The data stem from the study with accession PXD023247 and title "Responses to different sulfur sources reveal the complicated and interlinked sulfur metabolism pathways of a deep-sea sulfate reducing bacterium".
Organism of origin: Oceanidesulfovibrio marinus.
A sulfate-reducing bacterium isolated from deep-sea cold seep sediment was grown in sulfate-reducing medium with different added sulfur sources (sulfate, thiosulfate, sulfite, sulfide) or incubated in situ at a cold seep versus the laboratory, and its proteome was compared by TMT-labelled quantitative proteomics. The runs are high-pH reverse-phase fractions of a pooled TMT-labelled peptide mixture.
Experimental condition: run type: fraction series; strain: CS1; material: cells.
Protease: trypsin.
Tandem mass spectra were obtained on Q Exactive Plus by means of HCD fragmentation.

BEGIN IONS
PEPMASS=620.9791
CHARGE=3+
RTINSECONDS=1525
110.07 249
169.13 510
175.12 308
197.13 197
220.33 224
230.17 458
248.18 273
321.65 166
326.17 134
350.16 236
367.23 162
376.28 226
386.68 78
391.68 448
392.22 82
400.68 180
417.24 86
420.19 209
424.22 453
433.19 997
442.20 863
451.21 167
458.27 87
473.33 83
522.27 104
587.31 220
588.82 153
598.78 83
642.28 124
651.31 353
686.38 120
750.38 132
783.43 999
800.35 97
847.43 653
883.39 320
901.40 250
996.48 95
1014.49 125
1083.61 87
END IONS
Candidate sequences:
1. [TMT6plex]-HC[Carbamidomethyl]DGTTIPVEISM[Oxidation]R [near certain, 99%]
Modified residues: a TMT 6/10/11-plex tag on the N-terminus, carbamidomethylation on C2 and oxidation on M13; Monoisotopic mass: 1859.9073 Da; Mass error: +4.4 ppm; Bonds covered: 10 of 13; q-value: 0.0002; Precursor neutral mass: 1859.915 Da; Stretches of unproven order: C2-D3, I11-M13
What each peak is:
| m/z | ion |
|---|---|
| 175.12 | y1 |
| 522.27 | y4 |
| 651.31 | y5 |
| 750.38 | y6 |
| 847.43 | y7 |
| 424.22 | y7²⁺ |
| 367.23 | b1 |
| 642.28 | b3 |
| 321.65 | b3²⁺ |
| 350.16 | b4²⁺ |
| 800.35 | b5 |
| 400.68 | b5²⁺ |
| 901.40 | b6 |
| 451.21 | b6²⁺ |
| 1014.49 | b7 |
| 458.27 | y4-CH4SO |
| 587.31 | y5-CH4SO |
| 686.38 | y6-CH4SO |
| 783.43 | y7-CH4SO |
| 392.22 | y7-CH4SO²⁺ |
| 391.68 | b5-H2O²⁺ |
| 883.39 | b6-H2O |
| 442.20 | b6-H2O²⁺ |
| 996.48 | b7-H2O |
| 169.13 | PV-CO internal |
| 197.13 | PV internal |
| 326.17 | PVE internal |
| 110.07 | immonium H |
| 230.17 | whole tag |